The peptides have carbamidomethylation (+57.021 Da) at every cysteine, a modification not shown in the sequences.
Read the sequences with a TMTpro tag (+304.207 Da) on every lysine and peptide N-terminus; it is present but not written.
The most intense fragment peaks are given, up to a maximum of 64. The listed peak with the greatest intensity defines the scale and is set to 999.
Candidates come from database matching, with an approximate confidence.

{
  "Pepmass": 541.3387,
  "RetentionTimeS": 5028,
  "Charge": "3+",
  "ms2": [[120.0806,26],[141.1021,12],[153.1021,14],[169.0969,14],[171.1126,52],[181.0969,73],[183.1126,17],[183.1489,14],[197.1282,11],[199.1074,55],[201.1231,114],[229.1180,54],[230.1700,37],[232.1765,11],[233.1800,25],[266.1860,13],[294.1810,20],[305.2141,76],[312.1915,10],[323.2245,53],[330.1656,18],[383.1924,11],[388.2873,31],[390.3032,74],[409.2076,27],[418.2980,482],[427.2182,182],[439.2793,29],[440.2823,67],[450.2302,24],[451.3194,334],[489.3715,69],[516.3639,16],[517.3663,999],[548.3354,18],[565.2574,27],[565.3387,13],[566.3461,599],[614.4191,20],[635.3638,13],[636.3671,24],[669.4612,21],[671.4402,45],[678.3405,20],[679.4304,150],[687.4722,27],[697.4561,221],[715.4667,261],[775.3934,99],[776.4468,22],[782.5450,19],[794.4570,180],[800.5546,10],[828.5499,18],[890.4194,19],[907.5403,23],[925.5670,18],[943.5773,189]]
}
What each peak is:
y1 451.3194
y2 566.3461
y3 679.4304
y4 794.4570
y5 907.5403
b1 418.2980
b2 517.3663
b3 614.4191
b4 715.4667
b5 828.5499
b6 943.5773
y2-H2O 548.3354
y4-H2O 776.4468
b4-H2O 697.4561
b6-H2O 925.5670
a1 390.3032
a2 489.3715
a4 687.4722
a5 800.5546
PT-CO internal 171.1126
PT-H2O internal 181.0969
VP internal 197.1282
PT internal 199.1074
LD-CO internal 201.1231
LD internal 229.1180
PTL-H2O internal 294.1810
PTL internal 312.1915
TLD internal 330.1656
PTLD internal 427.2182
whole tag 305.2141
Candidates:
- LVPTLDLDK	confident
Mods: only the fixed ones | Share of listed intensity explained: 86% | Backbone bonds with an ion: 8 of 8 | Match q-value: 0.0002 | Protein: Ubiquitin-like modifier-activating enzyme ATG7 (Atg7, Q641Y5) | Order not fixed by the main ion series: none

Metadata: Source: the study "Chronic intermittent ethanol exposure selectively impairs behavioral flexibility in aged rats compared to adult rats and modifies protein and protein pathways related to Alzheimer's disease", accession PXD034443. Species sampled: Rattus norvegicus. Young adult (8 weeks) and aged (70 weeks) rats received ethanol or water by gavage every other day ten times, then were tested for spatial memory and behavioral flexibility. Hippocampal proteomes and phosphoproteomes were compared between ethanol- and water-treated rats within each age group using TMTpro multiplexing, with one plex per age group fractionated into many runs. The sample: material: hippocampus; time: aged (70 weeks old at start); tmt mix: ethanol gavage and water gavage rats; fraction: 11. Protein digestion was performed with trypsin. Instrument = Q Exactive HF.